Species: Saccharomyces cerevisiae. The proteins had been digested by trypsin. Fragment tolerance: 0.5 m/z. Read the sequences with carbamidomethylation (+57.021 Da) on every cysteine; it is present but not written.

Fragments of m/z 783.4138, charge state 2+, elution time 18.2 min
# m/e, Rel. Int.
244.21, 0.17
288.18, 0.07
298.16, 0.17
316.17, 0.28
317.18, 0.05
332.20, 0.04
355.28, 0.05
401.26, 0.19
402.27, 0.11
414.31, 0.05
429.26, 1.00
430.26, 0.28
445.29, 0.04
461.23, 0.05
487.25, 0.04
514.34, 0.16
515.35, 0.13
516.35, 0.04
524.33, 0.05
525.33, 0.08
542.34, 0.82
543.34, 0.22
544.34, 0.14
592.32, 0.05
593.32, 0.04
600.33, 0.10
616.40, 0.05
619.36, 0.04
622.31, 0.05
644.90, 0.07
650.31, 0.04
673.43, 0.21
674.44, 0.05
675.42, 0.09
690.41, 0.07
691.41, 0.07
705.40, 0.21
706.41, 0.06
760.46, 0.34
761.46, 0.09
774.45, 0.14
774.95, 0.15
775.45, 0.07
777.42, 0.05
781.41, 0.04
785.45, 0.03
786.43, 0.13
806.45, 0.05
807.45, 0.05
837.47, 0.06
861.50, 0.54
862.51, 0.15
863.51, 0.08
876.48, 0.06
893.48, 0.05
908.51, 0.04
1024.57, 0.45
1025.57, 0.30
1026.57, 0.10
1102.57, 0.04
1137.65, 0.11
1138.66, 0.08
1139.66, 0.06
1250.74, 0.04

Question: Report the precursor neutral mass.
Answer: 1564.813 Da [(m/z − 1.00728) × 2].

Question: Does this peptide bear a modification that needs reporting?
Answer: No, there is none to report.

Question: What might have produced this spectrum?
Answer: {"PSMLIYTSGTTGLPK": 0.99}

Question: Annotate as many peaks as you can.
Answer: 244.21 -> y(2)+, 288.18 -> a(3)+, 298.16 -> b(3)-H2O+, 316.17 -> b(3)+, 401.26 -> a(4)+, 414.31 -> y(4)+, 429.26 -> b(4)+, 430.26 -> b(4)+ M+1, 514.34 -> a(5)+, 515.35 -> y(5)+, 516.35 -> y(5)+ M+1, 524.33 -> b(5)-H2O+, 525.33 -> b(5)-NH3+, 542.34 -> b(5)+, 543.34 -> b(5)+ M+1, 616.40 -> y(6)+, 673.43 -> y(7)+, 674.44 -> y(7)+ M+1, 705.40 -> b(6)+, 706.41 -> b(6)+ M+1, 760.46 -> y(8)+, 761.46 -> y(8)+ M+1, 774.45 -> prec-H2O++, 806.45 -> b(7)+, 861.50 -> y(9)+, 862.51 -> y(9)+ M+1, 876.48 -> b(8)-NH3+, 893.48 -> b(8)+, 1024.57 -> y(10)+, 1025.57 -> y(10)+ M+1, 1137.65 -> y(11)+, 1138.66 -> y(11)+ M+1, 1250.74 -> y(12)+

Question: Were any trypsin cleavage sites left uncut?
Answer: It has none.

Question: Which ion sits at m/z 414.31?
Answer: m/z 414.31 represents y(4)+, namely the last 4 residues (GLPK), charge 1+.

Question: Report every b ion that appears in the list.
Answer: b3, b4, b5, b6, b7 and b8.